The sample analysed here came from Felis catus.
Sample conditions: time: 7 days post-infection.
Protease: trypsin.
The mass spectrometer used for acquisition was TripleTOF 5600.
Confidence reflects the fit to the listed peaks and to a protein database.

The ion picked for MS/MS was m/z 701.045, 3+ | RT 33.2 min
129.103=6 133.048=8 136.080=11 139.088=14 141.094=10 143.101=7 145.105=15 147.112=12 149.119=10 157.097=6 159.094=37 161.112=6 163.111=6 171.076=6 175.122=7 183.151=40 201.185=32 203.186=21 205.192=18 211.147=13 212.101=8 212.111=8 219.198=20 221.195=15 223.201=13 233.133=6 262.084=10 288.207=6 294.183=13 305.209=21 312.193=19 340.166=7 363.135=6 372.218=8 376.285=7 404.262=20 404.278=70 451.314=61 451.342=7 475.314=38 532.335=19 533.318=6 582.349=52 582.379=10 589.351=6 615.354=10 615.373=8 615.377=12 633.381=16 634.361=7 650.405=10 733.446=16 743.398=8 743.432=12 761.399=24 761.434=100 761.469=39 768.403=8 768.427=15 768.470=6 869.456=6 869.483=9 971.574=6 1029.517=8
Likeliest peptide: (itraq8)-VAGTQPITC(cam)TWMK(itraq8) 99%
Molecular formula: C79[13C]14H153N23[15N]2O25S2; Matched intensity: 45%; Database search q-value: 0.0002; Organism: Felis catus; Observed mass: 2100.113 Da
Fragment assignments: int. TC(cam) = 262.084, cleaved tag = 305.209, a1 = 376.285, b1 = 404.278, y1 = 451.314, b2 = 475.314, b3 = 532.335, y2 = 582.349, b4-H2O = 615.377, b4 = 633.381, a5 = 733.446, b5-H2O = 743.432, b5 = 761.434, y3 = 768.427, y4 = 869.483, b7 = 971.574, y5 = 1029.517